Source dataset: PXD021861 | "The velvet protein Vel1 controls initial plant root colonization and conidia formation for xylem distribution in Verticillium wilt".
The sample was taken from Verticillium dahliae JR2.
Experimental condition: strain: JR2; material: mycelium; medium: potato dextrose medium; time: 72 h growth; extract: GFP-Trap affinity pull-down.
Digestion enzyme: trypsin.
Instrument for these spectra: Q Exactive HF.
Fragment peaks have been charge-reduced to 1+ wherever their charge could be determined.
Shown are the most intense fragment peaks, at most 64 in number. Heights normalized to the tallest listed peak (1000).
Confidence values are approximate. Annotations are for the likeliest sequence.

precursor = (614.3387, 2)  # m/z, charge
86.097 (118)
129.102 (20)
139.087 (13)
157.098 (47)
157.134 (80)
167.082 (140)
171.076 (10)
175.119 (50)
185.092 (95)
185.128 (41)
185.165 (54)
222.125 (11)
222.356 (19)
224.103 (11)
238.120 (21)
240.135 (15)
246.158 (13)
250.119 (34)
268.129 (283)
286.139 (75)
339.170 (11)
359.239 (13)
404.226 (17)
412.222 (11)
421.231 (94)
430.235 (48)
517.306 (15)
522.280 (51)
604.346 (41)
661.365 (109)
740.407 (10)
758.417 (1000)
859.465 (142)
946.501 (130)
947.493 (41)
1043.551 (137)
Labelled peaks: y1+ +R at 175.119 | y2+ +A at 246.158 | y4+ +SA at 404.226 | y5+ +L at 517.306 | y6+ +S at 604.346 | y7+ +G at 661.365 | y8+ +P at 758.417 | y9+ +T at 859.465 | y9++ at 430.235 | y10+ +S at 946.501 | y11+ +P at 1043.551 | y11++ at 522.280 | b2+ +IA at 185.128 | y8-H2O+ at 740.407 | y9-H2O++ at 421.231 | a2+ at 157.134 | internal PS-CO at 157.098 | internal PS-H2O at 167.082 | internal PS at 185.092 | internal PST-H2O at 268.129 | internal PST at 286.139 | imm(L/I) at 86.097
Potential peptides:
1. IAPSTPGSLSAAR - 99%
Precursor error: +0.8 ppm | Matched intensity: 91% | Organism: Verticillium dahliae